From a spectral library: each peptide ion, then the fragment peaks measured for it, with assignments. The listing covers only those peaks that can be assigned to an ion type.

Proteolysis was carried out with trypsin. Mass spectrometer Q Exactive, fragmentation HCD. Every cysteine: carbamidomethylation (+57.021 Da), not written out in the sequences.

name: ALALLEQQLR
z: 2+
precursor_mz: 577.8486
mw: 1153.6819
Ion m/z	Int.	Ion
157.1335	0.687	a2+
175.1188	1.000	y1+
185.1277	0.662	b2+
256.1651	0.408	b3+
288.2024	0.348	y2+
416.2594	0.477	y3+
673.3586	0.346	y5+
786.4463	0.557	y6+
899.5248	0.289	y7+
970.5594	0.279	y8+
How sure: 0.99